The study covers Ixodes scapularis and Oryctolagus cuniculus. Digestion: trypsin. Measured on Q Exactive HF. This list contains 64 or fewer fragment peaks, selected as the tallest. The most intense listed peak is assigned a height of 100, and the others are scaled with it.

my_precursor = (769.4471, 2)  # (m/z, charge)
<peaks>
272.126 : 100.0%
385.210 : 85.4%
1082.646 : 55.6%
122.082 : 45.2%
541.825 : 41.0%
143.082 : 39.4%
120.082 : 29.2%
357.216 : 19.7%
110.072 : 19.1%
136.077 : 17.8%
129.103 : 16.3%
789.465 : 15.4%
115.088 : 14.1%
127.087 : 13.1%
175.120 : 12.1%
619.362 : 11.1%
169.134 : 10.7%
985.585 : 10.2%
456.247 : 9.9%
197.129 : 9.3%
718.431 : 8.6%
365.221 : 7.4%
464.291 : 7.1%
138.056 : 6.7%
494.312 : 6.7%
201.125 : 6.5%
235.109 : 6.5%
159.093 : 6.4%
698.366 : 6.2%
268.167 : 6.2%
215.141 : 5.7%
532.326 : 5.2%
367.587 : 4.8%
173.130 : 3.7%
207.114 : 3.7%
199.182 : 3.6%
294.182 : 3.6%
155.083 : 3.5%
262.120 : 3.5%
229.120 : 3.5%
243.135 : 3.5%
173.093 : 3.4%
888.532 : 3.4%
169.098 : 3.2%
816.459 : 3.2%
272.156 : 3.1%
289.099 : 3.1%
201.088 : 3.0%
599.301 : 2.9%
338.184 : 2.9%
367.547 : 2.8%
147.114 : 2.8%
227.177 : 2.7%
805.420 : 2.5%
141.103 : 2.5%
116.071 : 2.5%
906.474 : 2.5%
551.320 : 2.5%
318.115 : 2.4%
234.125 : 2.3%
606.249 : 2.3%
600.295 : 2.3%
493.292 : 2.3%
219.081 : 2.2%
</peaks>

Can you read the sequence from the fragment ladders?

Neutral mass 1536.880 Da (precursor m/z 769.4471, 2+).

y fragments, read from the C-terminus, starting with one water and one proton (19.018):
y1 175.120: +156.102 = R
y ion 532.326: +357.206 = a stretch that the mass alone does not identify
y ion 619.362: +87.036 = S
y ion 718.431: +99.069 = V
y ion 789.465: +71.034 = A
y ion 888.532: +99.067 = V
y ion 985.585: +97.053 = P
y ion 1082.646: +97.061 = P
From the last y ion to the whole peptide (MH+): 455.24 = a stretch that the mass alone does not identify

b fragments, read from the N-terminus, starting with one proton (1.007):
b ion 143.082: +142.075 = a mass that would fit A + A
b ion 272.126: +129.044 = E
b ion 385.210: +113.084 = L/I
b ion 456.247: +71.037 = A

So far the sequence reads <gap 142.075>ELAPPVAVS<gap 357.206>R, with masses in place of the unread parts. I and L are not distinguished.

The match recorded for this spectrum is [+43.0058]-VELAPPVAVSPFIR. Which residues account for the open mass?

142.075 = [+43.0058]-V (calculated 142.074)
357.206 = PFI (calculated 357.205)
Calculated mass 1536.866 Da; observed 1536.880 Da.

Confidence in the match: probable
Fragment annotation: {"a1+": 115.088, "imm F": 120.082, "int AP-CO": 141.103, "b1+": 143.082, "int AP": 169.098, "int PV-CO": 169.134, "y1+": 175.120, "int PV": 197.129, "int EL-CO": 215.141, "int EL": 243.135, "int PVA": 268.167, "b2+": 272.126, "int PPV": 294.182, "a3+": 357.216, "int APPV": 365.221, "b3+": 385.210, "b4+": 456.247, "int PPVAV": 464.291, "y9++": 493.292, "y4+": 532.326, "y10++": 541.825, "int PPVAVS": 551.320, "y5+": 619.362, "y6+": 718.431, "y7+": 789.465, "y8+": 888.532, "y9+": 985.585, "y10+": 1082.646}